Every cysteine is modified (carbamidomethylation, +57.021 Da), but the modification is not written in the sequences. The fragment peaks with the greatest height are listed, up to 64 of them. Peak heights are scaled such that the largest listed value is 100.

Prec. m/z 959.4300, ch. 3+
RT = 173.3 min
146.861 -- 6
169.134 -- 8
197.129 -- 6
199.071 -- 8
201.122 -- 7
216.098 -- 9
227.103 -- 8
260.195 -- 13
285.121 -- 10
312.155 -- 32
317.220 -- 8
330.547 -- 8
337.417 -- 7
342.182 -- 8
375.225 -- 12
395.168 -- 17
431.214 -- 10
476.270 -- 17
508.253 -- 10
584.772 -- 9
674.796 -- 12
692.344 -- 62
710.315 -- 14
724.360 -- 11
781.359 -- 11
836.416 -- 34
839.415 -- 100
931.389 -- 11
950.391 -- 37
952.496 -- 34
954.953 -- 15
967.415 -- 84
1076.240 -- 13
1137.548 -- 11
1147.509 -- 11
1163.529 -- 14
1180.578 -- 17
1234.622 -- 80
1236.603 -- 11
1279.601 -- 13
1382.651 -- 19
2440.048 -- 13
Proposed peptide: EQHLSENEPVDTN(deam)SDNNLFTDTDLK (prob. 0.55); else EQHLSENEPVDTNSDNNLFTDTDLK isolated at M+1 (prob. 0.45)
Source protein: Nibrin (NBN, O60934) | Residues: 505-529 | Protein's organism: Homo sapiens
Peaks accounted for, assuming the first:
260.195  y_2
375.225  y_3
476.270  y_4
692.344  y_6
839.415  y_7
952.496  y_8
1180.578  y_10
1382.651  y_12
395.168  b_3
508.253  b_4
967.415  b_8
1163.529  b_10
950.391  b_8-NH3
169.134  int. PV-CO
197.129  int. PV
201.122  int. LS
227.103  int. EP
312.155  int. PVD

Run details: Species of origin: Homo sapiens. Sample conditions: strain: U2OS; material: whole cell lysate; method: SILAC (light vs heavy arginine), Q Exactive Top10 DDA. Digest: trypsin. Acquired with HCD fragmentation.